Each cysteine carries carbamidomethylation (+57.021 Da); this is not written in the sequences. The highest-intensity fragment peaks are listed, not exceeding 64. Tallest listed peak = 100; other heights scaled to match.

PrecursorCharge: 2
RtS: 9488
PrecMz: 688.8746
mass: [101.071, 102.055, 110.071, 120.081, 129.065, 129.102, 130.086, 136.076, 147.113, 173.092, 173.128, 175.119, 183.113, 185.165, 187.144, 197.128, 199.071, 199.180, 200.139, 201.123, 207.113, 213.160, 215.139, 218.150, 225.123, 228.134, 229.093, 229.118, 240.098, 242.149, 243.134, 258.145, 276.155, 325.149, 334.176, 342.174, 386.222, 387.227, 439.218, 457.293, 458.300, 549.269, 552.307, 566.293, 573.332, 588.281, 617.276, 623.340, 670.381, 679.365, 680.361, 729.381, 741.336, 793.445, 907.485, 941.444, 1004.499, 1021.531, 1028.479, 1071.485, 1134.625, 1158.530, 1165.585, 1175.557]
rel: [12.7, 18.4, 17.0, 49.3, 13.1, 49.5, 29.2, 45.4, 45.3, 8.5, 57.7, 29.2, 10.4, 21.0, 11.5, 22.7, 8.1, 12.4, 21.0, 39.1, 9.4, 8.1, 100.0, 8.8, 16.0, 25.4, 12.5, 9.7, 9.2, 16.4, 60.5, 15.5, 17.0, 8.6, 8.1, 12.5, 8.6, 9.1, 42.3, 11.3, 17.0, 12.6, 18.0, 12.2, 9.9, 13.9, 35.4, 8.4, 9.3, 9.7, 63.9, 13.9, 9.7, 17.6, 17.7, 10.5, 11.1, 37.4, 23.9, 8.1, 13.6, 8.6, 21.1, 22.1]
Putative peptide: ELINNLGAIYEK
Certainty: 99%
Elemental formula: C62H101N15O20
Intensity explained: 54%
Bonds covered: 10 of 11
Protein's organism: Danio rerio
Observed mass: 1375.735 Da
Assigned peaks: 101.07 = int. GA-CO | 102.06 = a1 | 129.07 = int. GA | 129.10 = y1-H2O | 130.09 = y1-NH3 | 136.08 = imm Y | 147.11 = y1 | 200.14 = int. IN-CO | 215.14 = a2 | 225.12 = b2-H2O | 228.13 = int. IN | 229.09 = int. NN | 242.15 = int. LGA | 243.13 = b2 | 258.15 = y2-H2O | 276.16 = y2 | 439.22 = y3 | 552.31 = y4 | 566.29 = b5-H2O | 623.34 = y5 | 680.36 = y6 | 793.45 = y7 | 907.49 = y8 | 1004.50 = y9-NH3 | 1021.53 = y9

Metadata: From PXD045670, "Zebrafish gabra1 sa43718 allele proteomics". Sample from Danio rerio. The sample: material: whole brain homogenate. The proteins had been digested by trypsin. The data come from Q Exactive.